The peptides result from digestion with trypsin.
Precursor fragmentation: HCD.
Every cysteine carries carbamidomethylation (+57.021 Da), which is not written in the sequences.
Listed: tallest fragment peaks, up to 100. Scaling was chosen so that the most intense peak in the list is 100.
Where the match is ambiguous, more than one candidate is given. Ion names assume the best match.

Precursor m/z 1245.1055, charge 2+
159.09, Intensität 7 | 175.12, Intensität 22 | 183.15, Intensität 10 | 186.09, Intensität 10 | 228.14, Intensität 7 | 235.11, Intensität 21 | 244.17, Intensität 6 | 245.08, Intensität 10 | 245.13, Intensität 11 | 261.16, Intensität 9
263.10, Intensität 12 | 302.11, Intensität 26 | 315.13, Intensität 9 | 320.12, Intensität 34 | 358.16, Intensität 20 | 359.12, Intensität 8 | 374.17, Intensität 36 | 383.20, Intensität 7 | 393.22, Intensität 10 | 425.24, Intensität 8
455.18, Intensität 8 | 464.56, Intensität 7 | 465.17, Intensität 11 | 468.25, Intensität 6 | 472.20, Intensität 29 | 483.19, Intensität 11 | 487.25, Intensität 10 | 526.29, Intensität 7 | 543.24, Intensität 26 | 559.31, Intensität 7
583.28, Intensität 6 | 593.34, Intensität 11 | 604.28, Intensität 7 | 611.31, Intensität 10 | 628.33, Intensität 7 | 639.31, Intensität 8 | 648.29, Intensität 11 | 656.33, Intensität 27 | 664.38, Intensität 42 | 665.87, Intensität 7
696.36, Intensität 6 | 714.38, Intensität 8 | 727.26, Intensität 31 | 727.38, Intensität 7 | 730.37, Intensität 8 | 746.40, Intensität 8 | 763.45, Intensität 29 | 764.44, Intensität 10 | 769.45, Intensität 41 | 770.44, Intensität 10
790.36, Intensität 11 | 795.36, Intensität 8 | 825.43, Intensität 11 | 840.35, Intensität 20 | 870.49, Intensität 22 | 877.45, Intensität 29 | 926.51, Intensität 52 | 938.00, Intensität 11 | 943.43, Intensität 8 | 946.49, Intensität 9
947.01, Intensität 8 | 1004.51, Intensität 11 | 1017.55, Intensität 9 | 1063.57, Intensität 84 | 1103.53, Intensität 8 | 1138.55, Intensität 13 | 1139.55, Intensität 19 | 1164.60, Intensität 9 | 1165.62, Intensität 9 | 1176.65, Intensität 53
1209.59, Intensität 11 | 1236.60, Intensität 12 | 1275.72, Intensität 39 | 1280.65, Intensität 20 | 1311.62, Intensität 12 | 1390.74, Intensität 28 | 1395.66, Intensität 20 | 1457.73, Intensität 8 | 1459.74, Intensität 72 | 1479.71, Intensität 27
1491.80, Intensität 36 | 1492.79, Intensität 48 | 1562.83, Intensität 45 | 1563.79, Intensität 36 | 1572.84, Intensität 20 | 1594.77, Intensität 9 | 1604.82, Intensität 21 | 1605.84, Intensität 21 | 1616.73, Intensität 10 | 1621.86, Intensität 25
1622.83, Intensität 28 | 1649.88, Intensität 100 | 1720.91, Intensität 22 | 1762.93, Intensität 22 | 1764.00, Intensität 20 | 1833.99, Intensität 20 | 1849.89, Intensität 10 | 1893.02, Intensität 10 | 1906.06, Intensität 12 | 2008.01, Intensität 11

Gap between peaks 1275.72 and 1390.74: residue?
The difference is 115.02, which corresponds to aspartate (D), residue mass 115.03.

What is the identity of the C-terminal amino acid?
Arginine, symbol R.

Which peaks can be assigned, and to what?
- 175.12: y1
- 393.22: y3
- 593.34: y5
- 664.38: y6
- 763.45: y7
- 926.51: y8
- 1063.57: y9
- 1176.65: y10
- 1275.72: y11
- 1390.74: y12
- 1491.80: y13
- 746.40: y13^2+
- 1562.83: y14
- 1649.88: y15
- 825.43: y15^2+
- 1762.93: y16
- 946.49: y17^2+
- 263.10: b2
- 320.12: b3
- 483.19: b4
- 727.26: b6
- 840.35: b7
- 938.00: y17-NH3^2+
- 302.11: b3-H2O
- 235.11: a2
- 1236.60: p-NH3^2+
- 245.08: internal DE
- 358.16: internal DEI
- 1492.79: y13 isotope

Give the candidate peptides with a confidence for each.
DFGYDEISATDVLHYVASIFAR - 99%

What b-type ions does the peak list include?
b2, b3, b4, b6 and b7.